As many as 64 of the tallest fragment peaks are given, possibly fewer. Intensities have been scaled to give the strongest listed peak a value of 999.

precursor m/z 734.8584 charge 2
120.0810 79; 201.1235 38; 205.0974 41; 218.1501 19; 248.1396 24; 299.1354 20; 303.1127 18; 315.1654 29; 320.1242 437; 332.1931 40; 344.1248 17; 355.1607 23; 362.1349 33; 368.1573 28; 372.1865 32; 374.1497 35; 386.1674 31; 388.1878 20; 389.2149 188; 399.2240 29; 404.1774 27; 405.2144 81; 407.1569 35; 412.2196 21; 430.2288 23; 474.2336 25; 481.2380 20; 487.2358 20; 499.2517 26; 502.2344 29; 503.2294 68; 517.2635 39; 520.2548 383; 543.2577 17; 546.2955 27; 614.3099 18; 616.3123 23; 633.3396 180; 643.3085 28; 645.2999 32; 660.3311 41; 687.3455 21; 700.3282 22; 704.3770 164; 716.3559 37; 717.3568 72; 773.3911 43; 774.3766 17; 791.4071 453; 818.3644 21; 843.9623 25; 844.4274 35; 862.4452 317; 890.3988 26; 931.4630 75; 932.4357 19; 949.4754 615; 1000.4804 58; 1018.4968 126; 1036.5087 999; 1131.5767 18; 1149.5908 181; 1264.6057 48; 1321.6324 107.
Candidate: FGDLSSASAIMGNAK
How sure: 0.99
Formula: C62H101N17O22S
Theoretical neutral mass: 1467.7028 Da
Precursor mass error: -0.4 ppm
Share of listed intensity explained: 71%
Bond coverage: 12 of 14
Cleavage: one end was not made by the enzyme
Residues the ladder does not order: A14-K15
Assigned peaks: y11 = 1036.5087 | y8 = 791.4071 | b3 = 320.1242 | y5 = 520.2548 | y9 = 862.4452 | y4 = 389.2149 | y12 = 1149.5908 | y6 = 633.3396 | y7 = 704.3770 | y11-H2O = 1018.4968 | y14 = 1321.6324 | imm. F = 120.0810 | y5-NH3 = 503.2294 | y8-H2O = 773.3911 | b2 = 205.0974 | y3 = 332.1931 | y2-NH3 = 201.1235 | y9-H2O = 844.4274 | internal MGNA = 374.1497 | y4-NH3 = 372.1865 | b5-H2O = 502.2344 | y3-NH3 = 315.1654 | y6-NH3 = 616.3123 | y7-NH3 = 687.3455 | b9-H2O = 818.3644 | y2 = 218.1501 | y12-H2O = 1131.5767 | internal MGN = 303.1127 | y8-NH3 = 774.3766

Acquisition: The sample derives from Mus musculus. This study follows the proteome of the mouse mandible (dentary) through post-mortem time to see which cellular pathways persist or change after death. Dentaries from adult male mice kept at 21 °C after death were collected at 1, 3, 6, 24, 96, 168 and 720 h post-mortem, with three or four dentaries per time point, and compared by label-free spectral counting. Conditions of this sample: strain: CBB6F1; material: mandible (dentary); genotype: wild type; treatment: post-mortem at 21 °C; time: 24 h post-mortem. Enzymatic digestion was performed using trypsin. MS used: Q Exactive.